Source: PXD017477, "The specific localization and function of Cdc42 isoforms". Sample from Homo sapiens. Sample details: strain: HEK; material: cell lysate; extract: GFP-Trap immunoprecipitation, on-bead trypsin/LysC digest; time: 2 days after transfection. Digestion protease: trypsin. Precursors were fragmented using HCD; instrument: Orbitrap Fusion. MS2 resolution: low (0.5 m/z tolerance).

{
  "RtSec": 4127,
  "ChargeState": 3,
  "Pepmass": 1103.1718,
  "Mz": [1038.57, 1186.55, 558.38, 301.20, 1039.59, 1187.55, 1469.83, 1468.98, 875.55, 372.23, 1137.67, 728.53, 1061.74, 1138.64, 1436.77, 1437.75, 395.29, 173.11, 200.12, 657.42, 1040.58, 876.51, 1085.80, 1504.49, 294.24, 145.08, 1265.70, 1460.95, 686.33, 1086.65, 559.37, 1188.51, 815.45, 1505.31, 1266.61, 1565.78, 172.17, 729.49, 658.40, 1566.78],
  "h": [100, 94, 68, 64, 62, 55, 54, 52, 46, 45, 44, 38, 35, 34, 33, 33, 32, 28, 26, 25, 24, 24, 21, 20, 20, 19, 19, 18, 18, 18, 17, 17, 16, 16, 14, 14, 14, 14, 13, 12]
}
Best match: TAQAPEDRSTEPDGSEAEGNQVYFAVYTFK
Probability: 0.99
Alternatives: nothing close
Precursor error: -0.5 ppm
Matched intensity: 82%
Backbone bonds with an ion: 15 of 29
Protein: Dynamin-binding protein (DNMBP, Q6XZF7)
Position in protein: 1496-1525
Organism: Homo sapiens
Residues the ladder does not order: T1-A2, P5-E11, P12-A17, G19-N20, F29-K30
Fragment matches:
mz,ion
145.08,a2
173.11,b2
294.24,y2
301.20,b3
372.23,b4
395.29,y3
558.38,y4
559.37,y4 13C
657.42,y5
658.40,y5 13C
728.53,y6
729.49,y6 13C
875.55,y7
876.51,y7 13C
1038.57,y8
1039.59,y8 13C
1061.74,y19 2+
1085.80,b21 2+
1137.67,y9
1138.64,y9 13C
1186.55,b11
1187.55,b11 13C
1265.70,y10
1436.77,y12
1437.75,b14-H2O
1468.98,y26 2+
1504.49,y27 2+
1565.78,y13
1566.78,y13 13C